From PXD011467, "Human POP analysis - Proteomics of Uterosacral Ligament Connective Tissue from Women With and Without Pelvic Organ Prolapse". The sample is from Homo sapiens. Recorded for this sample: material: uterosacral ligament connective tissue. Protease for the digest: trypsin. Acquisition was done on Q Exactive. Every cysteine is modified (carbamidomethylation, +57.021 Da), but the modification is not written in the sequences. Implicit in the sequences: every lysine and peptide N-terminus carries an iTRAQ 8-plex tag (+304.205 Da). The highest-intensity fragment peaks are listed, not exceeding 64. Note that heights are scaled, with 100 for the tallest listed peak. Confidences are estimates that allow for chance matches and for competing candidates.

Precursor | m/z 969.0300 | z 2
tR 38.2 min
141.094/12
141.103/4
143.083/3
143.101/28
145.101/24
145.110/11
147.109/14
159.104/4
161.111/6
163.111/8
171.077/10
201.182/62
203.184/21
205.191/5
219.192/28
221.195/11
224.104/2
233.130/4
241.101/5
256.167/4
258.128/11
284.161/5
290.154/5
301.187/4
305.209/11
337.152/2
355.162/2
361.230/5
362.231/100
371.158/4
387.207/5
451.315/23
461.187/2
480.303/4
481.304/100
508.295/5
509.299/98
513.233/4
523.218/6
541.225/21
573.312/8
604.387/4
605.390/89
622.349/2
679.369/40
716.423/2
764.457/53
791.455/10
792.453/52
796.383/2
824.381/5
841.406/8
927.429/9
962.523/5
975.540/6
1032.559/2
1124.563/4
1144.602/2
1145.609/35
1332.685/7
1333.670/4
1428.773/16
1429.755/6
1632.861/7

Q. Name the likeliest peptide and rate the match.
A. GFP[+15.9949]GLP[+15.9949]GPSGEPGK
Estimated confidence: probable
Also possible: none

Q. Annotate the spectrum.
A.
- 143.083: int(P[+15.9949]G-CO)
- 171.077: int(P[+15.9949]G)
- 284.161: int(P[+15.9949]GL)
- 355.162: int(P[+15.9949]GPS)
- 362.231: b1
- 371.158: int(PSGE)
- 451.315: y1
- 481.304: a2
- 509.299: b2
- 541.225: int(P[+15.9949]GPSGE)
- 573.312: y9 2+
- 605.390: y3
- 622.349: b3
- 679.369: b4
- 716.423: y4-H2O
- 764.457: a5
- 791.455: y5
- 792.453: b5
- 962.523: b7
- 975.540: y7
- 1032.559: y8
- 1145.609: y9
- 1332.685: b11
- 1428.773: y12